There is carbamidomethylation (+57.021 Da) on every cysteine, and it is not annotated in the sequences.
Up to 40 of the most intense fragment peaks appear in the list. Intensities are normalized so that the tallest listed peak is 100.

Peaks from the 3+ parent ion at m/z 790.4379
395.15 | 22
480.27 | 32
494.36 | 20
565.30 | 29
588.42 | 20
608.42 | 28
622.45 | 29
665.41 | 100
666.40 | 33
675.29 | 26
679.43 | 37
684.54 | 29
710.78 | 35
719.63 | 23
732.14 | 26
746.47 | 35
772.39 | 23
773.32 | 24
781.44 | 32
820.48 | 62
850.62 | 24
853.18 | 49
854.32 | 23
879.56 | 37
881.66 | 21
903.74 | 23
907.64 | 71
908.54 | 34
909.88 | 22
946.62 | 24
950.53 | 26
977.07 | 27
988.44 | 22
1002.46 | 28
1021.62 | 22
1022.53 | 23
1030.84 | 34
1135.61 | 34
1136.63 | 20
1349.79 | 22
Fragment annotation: [(480.27, "y4"), (608.42, "y5 +Q"), (665.41, "y6 +G"), (879.56, "y8 +TL"), (950.53, "y9 +A"), (1021.62, "y10 +A"), (679.43, "b6"), (675.29, "b15²⁺"), (710.78, "b16²⁺ +A"), (853.18, "b19²⁺ +ATL"), (881.66, "b20²⁺ +G"), (1002.46, "b22²⁺ +QL"), (1030.84, "b23²⁺ +G"), (666.40, "y6 iso1")]
Best match: MHVIVVGAGLAGSGVAATLGQLGYK, probability 0.90
Calculated monoisotopic mass: 2368.2937 Da | Explained intensity: 41% | Cleavages seen: 9 of 24 | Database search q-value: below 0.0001 | Protein: Succinate dehydrogenase (sdhA, A0A9X5LTU8) | Location: 47-71 | Order taken from the database: M1-V6, G7-V15, T18-L19, Y24-K25

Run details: This one is from Cutibacterium granulosum DSM 20700. Cleaved with trypsin. For these measurements the instrument was Orbitrap Fusion Lumos and fragmentation was done by CID. Expect fragment mass errors of up to 0.5 m/z.